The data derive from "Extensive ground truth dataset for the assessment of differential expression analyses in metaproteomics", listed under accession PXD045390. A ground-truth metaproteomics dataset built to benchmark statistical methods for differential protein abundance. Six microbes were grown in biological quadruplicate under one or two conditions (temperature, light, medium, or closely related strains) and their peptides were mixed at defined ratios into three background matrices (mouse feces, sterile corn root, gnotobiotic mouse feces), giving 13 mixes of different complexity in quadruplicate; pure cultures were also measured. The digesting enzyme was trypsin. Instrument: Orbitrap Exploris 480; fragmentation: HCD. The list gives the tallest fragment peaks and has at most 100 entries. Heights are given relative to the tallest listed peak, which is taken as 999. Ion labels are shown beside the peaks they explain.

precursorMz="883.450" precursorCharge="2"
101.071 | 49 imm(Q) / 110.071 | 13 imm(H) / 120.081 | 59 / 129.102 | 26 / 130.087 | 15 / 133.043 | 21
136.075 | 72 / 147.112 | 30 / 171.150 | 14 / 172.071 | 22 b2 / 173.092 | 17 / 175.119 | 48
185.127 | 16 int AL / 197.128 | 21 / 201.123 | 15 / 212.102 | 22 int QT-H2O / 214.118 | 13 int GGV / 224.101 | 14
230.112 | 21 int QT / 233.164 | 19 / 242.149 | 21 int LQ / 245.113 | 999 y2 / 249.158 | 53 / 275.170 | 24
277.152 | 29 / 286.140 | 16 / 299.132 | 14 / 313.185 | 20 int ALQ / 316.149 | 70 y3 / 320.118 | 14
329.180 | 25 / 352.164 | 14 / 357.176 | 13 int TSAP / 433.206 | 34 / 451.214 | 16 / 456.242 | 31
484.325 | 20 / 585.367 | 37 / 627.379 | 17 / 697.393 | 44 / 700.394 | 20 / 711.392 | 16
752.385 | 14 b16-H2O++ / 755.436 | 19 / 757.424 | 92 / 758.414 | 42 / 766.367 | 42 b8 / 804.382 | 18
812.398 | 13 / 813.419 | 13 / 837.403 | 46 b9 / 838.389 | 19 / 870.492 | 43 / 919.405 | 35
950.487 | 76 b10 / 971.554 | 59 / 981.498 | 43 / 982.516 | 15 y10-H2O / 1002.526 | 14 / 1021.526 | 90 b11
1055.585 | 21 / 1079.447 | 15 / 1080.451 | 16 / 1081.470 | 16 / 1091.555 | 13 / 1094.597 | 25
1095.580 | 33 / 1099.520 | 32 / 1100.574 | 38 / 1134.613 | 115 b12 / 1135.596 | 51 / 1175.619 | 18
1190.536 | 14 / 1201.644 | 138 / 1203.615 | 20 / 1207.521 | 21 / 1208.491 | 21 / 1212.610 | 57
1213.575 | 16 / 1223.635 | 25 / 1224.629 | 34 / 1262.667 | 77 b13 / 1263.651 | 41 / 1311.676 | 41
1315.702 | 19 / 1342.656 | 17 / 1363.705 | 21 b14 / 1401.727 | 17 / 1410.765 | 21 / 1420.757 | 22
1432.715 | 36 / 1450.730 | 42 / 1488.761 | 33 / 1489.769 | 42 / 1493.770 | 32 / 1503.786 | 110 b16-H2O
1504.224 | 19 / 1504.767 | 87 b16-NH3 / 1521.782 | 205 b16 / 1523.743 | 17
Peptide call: GNMGGVLHALALQTSAPE
Estimated probability: 99%
Formula: C75H124N22O25S | Calculated monoisotopic mass: 1764.8829 Da | Neutral mass: 1764.885 Da